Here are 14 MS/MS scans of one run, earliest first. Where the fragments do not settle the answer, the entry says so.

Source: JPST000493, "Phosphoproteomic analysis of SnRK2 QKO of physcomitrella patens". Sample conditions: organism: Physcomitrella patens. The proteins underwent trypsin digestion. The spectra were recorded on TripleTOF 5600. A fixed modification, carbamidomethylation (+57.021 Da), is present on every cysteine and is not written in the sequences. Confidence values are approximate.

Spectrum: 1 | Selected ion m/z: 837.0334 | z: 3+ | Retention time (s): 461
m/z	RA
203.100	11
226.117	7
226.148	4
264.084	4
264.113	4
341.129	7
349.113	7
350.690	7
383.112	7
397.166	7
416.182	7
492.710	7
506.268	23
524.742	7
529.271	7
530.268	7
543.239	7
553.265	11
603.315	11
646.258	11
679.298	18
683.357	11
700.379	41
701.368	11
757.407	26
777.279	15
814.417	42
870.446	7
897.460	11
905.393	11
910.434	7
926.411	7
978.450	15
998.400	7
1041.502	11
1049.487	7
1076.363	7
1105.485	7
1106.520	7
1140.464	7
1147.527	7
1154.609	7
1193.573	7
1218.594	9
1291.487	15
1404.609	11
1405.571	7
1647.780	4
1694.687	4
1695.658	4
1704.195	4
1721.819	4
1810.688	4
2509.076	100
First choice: SQSGHLS[Phospho]PQSSDLGSM[Oxidation]GGPPPYAR
Assignment confidence: 40%
Other contenders: S[Phospho]QSGHLSPQSSDLGSM[Oxidation]GGPPPYAR (40%); SQS[Phospho]GHLSPQSSDLGSM[Oxidation]GGPPPYAR (10%)
Identified fragments (top candidate):
  349.11 internal-GSM[Oxidation]G
  350.69 y6++
  506.27 y4
  524.74 y10++
  553.27 y11++
  603.32 y5
  646.26 b12++
  683.36 y6-NH3
  700.38 y6
  757.41 y7
  777.28 b7
  814.42 y8
  1041.50 y11-CH4SO
  1105.49 y11
  1218.59 y12
  1291.49 b12
  1695.66 b16
  2509.08 prec

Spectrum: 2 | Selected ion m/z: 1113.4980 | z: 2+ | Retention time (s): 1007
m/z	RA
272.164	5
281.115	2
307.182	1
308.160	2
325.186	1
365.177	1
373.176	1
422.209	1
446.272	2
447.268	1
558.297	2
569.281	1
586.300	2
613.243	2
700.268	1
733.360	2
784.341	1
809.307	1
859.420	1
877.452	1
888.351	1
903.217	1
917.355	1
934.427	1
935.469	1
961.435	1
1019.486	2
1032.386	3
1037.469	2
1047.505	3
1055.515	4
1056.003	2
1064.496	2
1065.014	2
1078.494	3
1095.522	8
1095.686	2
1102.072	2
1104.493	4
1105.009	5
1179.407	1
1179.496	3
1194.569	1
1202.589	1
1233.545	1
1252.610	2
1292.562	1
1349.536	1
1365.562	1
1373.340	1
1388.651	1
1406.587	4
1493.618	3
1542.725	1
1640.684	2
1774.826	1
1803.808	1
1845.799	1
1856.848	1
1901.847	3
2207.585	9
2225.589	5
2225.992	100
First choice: NPIGGFFSGGLFGSTSSSSS[Phospho]PR
Assignment confidence: 70%
Other contenders: NPIGGFFSGGLFGSTSSSS[Phospho]SPR (10%); NPIGGFFSGGLFGSTSS[Phospho]SSSPR (10%); NPIGGFFSGGLFGSTSSS[Phospho]SSPR (10%)
Identified fragments (top candidate):
  307.18 b3-H2O
  308.16 b3-NH3
  325.19 b3
  365.18 b4-NH3
  422.21 b5-NH3
  558.30 a6
  569.28 b6-NH3
  586.30 b6
  613.24 y5
  700.27 y6
  733.36 b7
  859.42 b9-H2O
  888.35 y8
  934.43 b10
  1032.39 y10
  1047.51 b11
  1064.50 prec-H3PO4++
  1104.49 prec-H2O++
  1194.57 y12-H3PO4
  1292.56 y12
  1406.59 y14
  1493.62 y15
  1542.73 y16-H3PO4
  1640.68 y16
  1803.81 y19-H3PO4
  1856.85 b20-H3PO4

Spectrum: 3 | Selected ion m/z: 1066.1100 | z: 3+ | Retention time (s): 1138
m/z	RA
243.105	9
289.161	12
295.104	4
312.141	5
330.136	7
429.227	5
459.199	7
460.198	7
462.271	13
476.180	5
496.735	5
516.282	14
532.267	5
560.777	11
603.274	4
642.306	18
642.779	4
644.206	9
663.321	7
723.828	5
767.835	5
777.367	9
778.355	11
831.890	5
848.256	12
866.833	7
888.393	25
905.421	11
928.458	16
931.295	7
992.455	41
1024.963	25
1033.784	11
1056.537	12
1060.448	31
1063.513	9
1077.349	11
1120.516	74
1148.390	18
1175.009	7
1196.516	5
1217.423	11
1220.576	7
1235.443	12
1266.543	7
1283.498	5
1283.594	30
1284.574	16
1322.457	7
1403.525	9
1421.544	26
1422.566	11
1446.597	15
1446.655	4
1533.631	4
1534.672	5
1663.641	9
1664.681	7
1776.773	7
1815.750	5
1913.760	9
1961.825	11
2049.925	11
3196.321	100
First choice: NQSFS[Phospho]GM[Oxidation]TQASSVNQSYYGASQNM[Oxidation]GGINR
Assignment confidence: 70%
Other contenders: NQS[Phospho]FSGM[Oxidation]TQASSVNQSYYGASQNM[Oxidation]GGINR (30%)
Identified fragments (top candidate):
  243.11 b2
  289.16 y2
  330.14 b3
  459.20 b4-H2O
  496.74 y9++
  516.28 y5
  642.31 y12++
  644.21 b5
  663.32 y6
  723.83 y13++
  777.37 y7
  848.26 b7
  888.39 y16++
  905.42 y8
  928.46 y9-CH4SO
  931.30 b8-H2O
  992.46 y9
  1024.96 y19++
  1060.45 prec-NH3+++
  1063.51 y10
  1120.52 y11
  1148.39 b10
  1175.01 y22++
  1217.42 b11-H2O
  1235.44 b11
  1266.54 y12-NH3
  1283.59 y12
  1322.46 b12
  1403.53 b13-H2O
  1421.54 b13
  1446.66 y13
  1663.64 b15
  1815.75 b17-H3PO4
  1913.76 b17
  3196.32 prec

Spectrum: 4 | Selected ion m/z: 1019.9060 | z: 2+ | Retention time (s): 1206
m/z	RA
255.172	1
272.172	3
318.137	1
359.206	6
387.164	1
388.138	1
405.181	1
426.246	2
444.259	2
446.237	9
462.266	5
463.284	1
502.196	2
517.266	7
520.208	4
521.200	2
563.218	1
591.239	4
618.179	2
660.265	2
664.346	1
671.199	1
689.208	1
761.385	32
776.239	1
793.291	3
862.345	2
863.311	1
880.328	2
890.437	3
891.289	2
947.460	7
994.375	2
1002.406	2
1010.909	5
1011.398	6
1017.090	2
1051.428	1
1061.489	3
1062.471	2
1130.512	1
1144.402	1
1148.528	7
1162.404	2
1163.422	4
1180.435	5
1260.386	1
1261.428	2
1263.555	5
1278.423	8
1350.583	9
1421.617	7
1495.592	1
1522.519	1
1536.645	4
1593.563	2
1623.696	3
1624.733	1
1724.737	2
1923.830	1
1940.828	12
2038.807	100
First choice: S[Phospho]FTSDASDSNGEPFASSPR
Assignment confidence: 95%
Other contenders: none found
PTMs: phosphorylation on S1; Elemental formula: C81H120N23O37P; Theoretical neutral mass: 2037.7953 Da; Precursor mass error: +1.0 ppm
Identified fragments:
  272.17 y2
  359.21 y3
  405.18 b4-H3PO4
  446.24 y4
  517.27 y5
  520.21 b5-H3PO4
  591.24 b6-H3PO4
  618.18 b5
  664.35 y6
  671.20 b6-H2O
  689.21 b6
  761.39 y7
  776.24 b7
  793.29 b8-H3PO4
  880.33 b9-H3PO4
  890.44 y8
  891.29 b8
  947.46 y9
  994.38 b10-H3PO4
  1010.91 prec-H2O++
  1011.40 prec-NH3++
  1061.49 y10
  1130.51 y11-H2O
  1148.53 y11
  1180.44 b12-H3PO4
  1260.39 b12-H2O
  1263.56 y12
  1278.42 b12
  1350.58 y13
  1421.62 y14
  1495.59 b15-H3PO4
  1522.52 b14
  1536.65 y15
  1593.56 b15
  1623.70 y16
  1724.74 y17
  2038.81 prec

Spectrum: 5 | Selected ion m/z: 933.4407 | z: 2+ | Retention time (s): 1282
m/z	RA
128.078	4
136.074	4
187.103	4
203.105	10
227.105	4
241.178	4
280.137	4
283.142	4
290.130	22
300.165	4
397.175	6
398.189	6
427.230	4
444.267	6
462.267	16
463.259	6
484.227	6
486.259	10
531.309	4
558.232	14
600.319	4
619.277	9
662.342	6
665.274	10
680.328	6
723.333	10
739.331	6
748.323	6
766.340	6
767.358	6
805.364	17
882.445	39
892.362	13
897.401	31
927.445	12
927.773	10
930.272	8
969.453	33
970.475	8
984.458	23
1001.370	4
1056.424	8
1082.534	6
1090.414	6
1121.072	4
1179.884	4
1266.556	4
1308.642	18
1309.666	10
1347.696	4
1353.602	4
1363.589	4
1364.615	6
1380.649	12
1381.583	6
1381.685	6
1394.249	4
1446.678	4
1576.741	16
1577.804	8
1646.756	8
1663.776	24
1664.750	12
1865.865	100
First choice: TEEPTPELSPNANPVSPS
Assignment confidence: 90%
Other contenders: none found
PTMs: none; Elemental formula: C79H124N20O32; Theoretical neutral mass: 1864.8691 Da; Precursor mass error: -1.2 ppm
Identified fragments:
  203.11 y2
  283.14 internal-PNA
  290.13 y3
  486.26 y5
  558.23 b5
  766.34 b7-H2O
  767.36 y8-H2O
  882.45 y9
  969.45 y10
  984.46 b9
  1082.53 y11
  1308.64 y13
  1363.59 b13-NH3
  1380.65 b13
  1576.74 b15
  1646.76 b16-NH3
  1663.78 b16
  1865.87 prec

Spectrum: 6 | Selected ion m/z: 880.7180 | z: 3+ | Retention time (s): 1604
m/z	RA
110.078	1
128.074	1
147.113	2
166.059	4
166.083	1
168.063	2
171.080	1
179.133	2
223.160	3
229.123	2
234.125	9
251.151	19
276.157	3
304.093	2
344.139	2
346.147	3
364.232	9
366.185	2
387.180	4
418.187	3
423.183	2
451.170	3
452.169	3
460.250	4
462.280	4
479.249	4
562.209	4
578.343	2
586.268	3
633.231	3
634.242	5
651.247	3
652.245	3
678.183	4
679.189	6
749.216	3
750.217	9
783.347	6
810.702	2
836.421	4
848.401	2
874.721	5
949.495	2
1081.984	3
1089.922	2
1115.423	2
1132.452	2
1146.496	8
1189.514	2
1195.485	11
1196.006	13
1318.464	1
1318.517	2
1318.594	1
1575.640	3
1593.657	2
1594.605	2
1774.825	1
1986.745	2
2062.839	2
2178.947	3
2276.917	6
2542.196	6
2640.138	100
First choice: LHIDVEEISSTGEDRS[Phospho]NTGDEEK
Assignment confidence: 40%
Other contenders: LHIDVEEISSTGEDRSNT[Phospho]GDEEK (25%); LHIDVEEISS[Phospho]TGEDRSNTGDEEK (10%); LHIDVEEIS[Phospho]STGEDRSNTGDEEK (10%)
Identified fragments (top candidate):
  147.11 y1
  251.15 b2
  276.16 y2
  364.23 b3
  836.42 b7
  874.72 prec-H2O+++
  949.50 b8
  1115.42 y9
  1146.50 y21-H3PO4++
  1195.49 y21++
  1593.66 y15-H3PO4
  2062.84 y18
  2178.95 y20-H3PO4
  2276.92 y20
  2640.14 prec

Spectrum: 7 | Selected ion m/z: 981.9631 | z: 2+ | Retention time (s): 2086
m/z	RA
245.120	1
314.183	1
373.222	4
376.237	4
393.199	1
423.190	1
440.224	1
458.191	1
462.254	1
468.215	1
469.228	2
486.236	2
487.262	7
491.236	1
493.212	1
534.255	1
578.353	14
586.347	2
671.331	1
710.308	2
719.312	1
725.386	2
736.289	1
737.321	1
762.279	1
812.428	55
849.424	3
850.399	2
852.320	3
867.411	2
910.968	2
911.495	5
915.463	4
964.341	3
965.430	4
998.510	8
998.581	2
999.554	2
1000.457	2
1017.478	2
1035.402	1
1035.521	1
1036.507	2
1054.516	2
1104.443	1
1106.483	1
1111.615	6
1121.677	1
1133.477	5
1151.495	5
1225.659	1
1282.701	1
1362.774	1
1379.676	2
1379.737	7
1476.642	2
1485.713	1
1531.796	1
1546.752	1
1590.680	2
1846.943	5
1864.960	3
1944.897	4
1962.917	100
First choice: VSETS[Phospho]PGNLSVPEVNPTR
Assignment confidence: 80%
Other contenders: VSET[Phospho]SPGNLSVPEVNPTR (15%)
Identified fragments (top candidate):
  373.22 y3
  487.26 y4
  812.43 y7
  852.32 b8
  867.41 b9-H3PO4
  911.50 y8
  998.51 y9
  1035.40 b10-NH3
  1111.62 y10
  1133.48 b11-H2O
  1151.50 b11
  1225.66 y11
  1379.74 y13
  1476.64 b14
  1546.75 y14
  1590.68 b15
  1962.92 prec

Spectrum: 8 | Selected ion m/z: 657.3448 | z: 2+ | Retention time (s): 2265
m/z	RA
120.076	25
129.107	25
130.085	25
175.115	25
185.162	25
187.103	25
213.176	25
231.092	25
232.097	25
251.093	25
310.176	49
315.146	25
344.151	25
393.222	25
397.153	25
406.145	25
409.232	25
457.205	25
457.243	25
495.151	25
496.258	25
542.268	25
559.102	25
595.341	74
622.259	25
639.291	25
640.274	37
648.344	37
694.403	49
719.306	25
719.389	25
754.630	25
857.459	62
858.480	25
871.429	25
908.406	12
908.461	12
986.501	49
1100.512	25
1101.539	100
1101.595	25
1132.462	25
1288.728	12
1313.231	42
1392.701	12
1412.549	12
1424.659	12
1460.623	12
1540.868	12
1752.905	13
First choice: DVIEYVVSHPR
Assignment confidence: 99%
Other contenders: none found
PTMs: none; Elemental formula: C59H92N16O18; Theoretical neutral mass: 1312.6776 Da; Precursor mass error: -1.9 ppm
Identified fragments:
  310.18 b3-H2O
  409.23 y3
  496.26 y4
  595.34 y5
  648.34 prec-H2O++
  694.40 y6
  857.46 y7
  986.50 y8

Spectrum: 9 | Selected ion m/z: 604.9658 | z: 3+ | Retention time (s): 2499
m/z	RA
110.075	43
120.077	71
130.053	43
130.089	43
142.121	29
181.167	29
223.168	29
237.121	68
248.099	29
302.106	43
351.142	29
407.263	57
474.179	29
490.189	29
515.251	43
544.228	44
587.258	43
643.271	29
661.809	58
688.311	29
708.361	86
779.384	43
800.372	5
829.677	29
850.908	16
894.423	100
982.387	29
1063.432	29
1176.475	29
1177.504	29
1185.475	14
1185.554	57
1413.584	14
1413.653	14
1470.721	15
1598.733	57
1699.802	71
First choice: ITYIHGAYDADEGFIK
Assignment confidence: 99%
Other contenders: none found
PTMs: none; Elemental formula: C84H121N19O26; Theoretical neutral mass: 1811.8730 Da; Precursor mass error: +1.4 ppm
Identified fragments:
  130.09 y1-NH3
  407.26 y3
  661.81 y12++
  708.36 y6
  779.38 y7
  894.42 y8
  1185.55 y11
  1598.73 y14
  1699.80 y15

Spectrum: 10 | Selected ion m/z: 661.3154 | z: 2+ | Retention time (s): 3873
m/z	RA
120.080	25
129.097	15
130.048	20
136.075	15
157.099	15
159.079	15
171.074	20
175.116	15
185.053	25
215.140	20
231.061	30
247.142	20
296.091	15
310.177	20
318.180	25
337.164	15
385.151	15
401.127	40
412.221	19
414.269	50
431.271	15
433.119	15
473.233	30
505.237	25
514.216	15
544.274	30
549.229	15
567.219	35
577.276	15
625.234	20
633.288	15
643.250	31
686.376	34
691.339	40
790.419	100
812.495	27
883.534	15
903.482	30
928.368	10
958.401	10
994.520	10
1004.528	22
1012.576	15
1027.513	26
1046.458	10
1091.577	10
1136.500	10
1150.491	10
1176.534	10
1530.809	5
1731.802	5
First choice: DDSTIVFAYYK
Assignment confidence: 90%
Other contenders: none found
PTMs: none; Elemental formula: C62H88N12O20; Theoretical neutral mass: 1320.6238 Da; Precursor mass error: -5.7 ppm
Identified fragments:
  120.08 Imm-F
  136.08 Imm-Y
  231.06 b2
  310.18 y2
  318.18 internal-VFA
  401.13 b4-H2O
  473.23 y3
  514.22 b5-H2O
  544.27 y4
  691.34 y5
  790.42 y6
  903.48 y7
  1004.53 y8
  1091.58 y9

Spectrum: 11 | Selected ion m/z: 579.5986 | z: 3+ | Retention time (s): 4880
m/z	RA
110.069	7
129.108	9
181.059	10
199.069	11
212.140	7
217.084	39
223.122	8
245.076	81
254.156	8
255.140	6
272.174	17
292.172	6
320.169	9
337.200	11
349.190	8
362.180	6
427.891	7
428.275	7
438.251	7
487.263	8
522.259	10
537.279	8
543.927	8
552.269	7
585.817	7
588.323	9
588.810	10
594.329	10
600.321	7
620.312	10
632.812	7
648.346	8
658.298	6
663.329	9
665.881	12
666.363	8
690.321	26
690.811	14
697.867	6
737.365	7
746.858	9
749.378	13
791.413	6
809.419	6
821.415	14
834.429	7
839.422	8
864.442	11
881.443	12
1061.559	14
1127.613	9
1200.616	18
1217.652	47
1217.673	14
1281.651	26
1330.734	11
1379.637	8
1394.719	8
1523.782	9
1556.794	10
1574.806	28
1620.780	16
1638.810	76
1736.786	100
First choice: DELPM[Oxidation]RPSS[Phospho]AERPR
Assignment confidence: 75%
Other contenders: DELPM[Oxidation]RPS[Phospho]SAERPR (25%)
Identified fragments (top candidate):
  217.08 a2
  245.08 b2
  272.17 y2
  349.19 y6-H3PO4++
  428.28 y3
  690.32 y11++
  697.87 y12-H3PO4++
  746.86 y12++
  791.41 b7-CH4SO
  1281.65 y11-H3PO4
  1379.64 y11
  1394.72 y12-H3PO4
  1523.78 y13-H3PO4
  1736.79 prec

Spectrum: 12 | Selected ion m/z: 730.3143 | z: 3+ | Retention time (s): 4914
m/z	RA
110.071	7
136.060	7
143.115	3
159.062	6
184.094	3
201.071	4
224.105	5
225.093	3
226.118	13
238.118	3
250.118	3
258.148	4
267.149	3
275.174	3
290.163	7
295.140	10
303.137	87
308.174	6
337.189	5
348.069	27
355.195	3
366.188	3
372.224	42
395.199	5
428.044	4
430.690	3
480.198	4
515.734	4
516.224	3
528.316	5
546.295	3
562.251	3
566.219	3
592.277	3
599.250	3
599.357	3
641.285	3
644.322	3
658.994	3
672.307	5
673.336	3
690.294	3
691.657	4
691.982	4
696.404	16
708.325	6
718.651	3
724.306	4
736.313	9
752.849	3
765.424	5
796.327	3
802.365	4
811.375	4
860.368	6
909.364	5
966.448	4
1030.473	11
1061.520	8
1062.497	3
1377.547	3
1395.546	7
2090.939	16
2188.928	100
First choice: GLHSGM[Oxidation]HPGS[Phospho]APTS[Phospho]PAGVPQK
Assignment confidence: 95%
Other contenders: none found
PTMs: oxidation on M6, phosphorylation on S10 and phosphorylation on S14; Elemental formula: C86H139N27O34P2S; Theoretical neutral mass: 2187.9174 Da; Precursor mass error: +1.7 ppm
Identified fragments:
  110.07 Imm-H
  143.12 a2
  226.12 internal-PAG
  258.15 y2-NH3
  275.17 y2
  290.16 b3-H2O
  308.17 b3
  355.20 y3-NH3
  372.22 y3
  395.20 b4
  515.73 b11-H3PO4++
  528.32 y5
  599.25 b6
  599.36 y6
  696.40 y7
  708.33 a7
  724.31 prec-H2O+++
  736.31 b7
  765.42 y8-H3PO4
  860.37 b18-H3PO4++
  909.36 b18++
  1061.52 y10
  1395.55 b14-H3PO4
  2188.93 prec

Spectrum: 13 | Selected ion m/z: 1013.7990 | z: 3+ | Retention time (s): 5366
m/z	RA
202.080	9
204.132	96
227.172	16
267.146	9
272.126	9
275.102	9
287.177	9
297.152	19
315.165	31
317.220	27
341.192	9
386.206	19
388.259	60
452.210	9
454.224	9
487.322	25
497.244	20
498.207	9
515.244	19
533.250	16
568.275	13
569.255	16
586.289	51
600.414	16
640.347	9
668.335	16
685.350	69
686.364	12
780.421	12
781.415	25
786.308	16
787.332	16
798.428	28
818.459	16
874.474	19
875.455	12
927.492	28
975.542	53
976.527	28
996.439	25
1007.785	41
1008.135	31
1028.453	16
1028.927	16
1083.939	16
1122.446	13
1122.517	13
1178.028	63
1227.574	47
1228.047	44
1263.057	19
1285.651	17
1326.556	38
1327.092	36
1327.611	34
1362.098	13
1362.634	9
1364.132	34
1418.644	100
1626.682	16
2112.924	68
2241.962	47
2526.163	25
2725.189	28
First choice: NSLAEAVIEGTGDHACEYM[Oxidation]TGGCIVAIGK
Assignment confidence: 99%
Other contenders: none found
PTMs: oxidation on M19; Elemental formula: C126H203N35O46S3; Theoretical neutral mass: 3038.3784 Da; Precursor mass error: -1.0 ppm
Identified fragments:
  202.08 b2
  204.13 y2
  272.13 internal-AEA
  287.18 a3
  297.15 b3-H2O
  315.17 b3
  317.22 y3
  386.21 b4
  388.26 y4
  487.32 y5
  497.24 b5-H2O
  515.24 b5
  568.28 b6-H2O
  569.26 b6-NH3
  586.29 b6
  600.41 y6
  668.34 b7-NH3
  685.35 b7
  780.42 b8-H2O
  781.42 b8-NH3
  798.43 b8
  874.47 y9
  927.49 b9
  975.54 y10
  1007.79 prec-H2O+++
  1008.14 prec-NH3+++
  1028.45 y19++
  1178.03 y22++
  1227.57 y23++
  1263.06 y24++
  1285.65 y12
  1326.56 b25++
  1327.61 y25++
  1362.10 b26++
  1418.64 b27++
  2112.92 y20
  2241.96 y21
  2725.19 y26

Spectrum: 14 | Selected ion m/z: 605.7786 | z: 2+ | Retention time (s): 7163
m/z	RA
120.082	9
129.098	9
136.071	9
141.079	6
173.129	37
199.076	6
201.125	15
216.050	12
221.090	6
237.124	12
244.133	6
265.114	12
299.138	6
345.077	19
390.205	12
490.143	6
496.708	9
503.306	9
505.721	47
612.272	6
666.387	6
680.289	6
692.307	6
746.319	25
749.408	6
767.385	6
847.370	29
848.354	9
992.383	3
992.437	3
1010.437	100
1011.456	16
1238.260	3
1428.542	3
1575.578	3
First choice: TVYTY[Phospho]IQSR
Assignment confidence: 98%
Other contenders: none found
PTMs: phosphorylation on Y5; Elemental formula: C51H80N13O19P; Theoretical neutral mass: 1209.5431 Da; Precursor mass error: -0.4 ppm
Identified fragments:
  173.13 a2
  201.13 b2
  390.21 y3
  496.71 y7-H2O++
  505.72 y7++
  746.32 y5
  847.37 y6
  992.44 y7-H2O
  1010.44 y7